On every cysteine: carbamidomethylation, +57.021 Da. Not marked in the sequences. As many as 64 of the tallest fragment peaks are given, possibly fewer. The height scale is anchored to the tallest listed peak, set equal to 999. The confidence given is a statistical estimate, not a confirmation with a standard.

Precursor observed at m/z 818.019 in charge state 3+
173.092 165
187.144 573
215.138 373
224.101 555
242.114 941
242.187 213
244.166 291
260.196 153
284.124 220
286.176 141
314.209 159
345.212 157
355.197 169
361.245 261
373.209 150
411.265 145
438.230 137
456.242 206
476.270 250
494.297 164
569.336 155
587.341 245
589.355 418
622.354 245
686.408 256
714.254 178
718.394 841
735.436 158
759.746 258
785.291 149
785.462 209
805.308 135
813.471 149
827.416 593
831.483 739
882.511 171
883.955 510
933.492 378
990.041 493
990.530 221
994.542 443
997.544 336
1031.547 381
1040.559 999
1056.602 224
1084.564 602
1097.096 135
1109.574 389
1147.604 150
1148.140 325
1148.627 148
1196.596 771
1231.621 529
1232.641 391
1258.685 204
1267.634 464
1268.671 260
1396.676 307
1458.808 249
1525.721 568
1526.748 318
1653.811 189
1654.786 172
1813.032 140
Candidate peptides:
  EDDPGEAASMSMFSDFLQSFLK: high, 90%
Formula: C107H158N24O38S2; Monoisotopic mass: 2451.0610 Da; Backbone bonds with an ion: 9 of 21; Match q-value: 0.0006; Protein's organism: Cricetulus griseus; Precursor neutral mass: 2451.035 Da; Order taken from the database: E1-A7, S9-M12, S14-D15, S19-F20, L21-K22
What each peak is: 260.196: y2 | 494.297: y4 | 622.354: y5 | 735.436: y6 | 882.511: y7 | 1084.564: y9 | 1231.621: y10 | 714.254: b7 | 785.291: b8 | 242.187: y2-H2O

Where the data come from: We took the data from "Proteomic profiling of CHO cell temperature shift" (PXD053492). Biological source: Cricetulus griseus. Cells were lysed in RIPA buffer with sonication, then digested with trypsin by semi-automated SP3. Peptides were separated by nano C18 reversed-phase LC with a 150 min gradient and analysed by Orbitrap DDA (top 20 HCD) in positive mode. Sample conditions: strain: CHO-K1 (monoclonal antibody producing); material: cells; medium: SFM-II; treatment: 37 °C (no shift). The proteins had been digested by trypsin. MS2 spectra: HCD, acquired on Orbitrap Eclipse.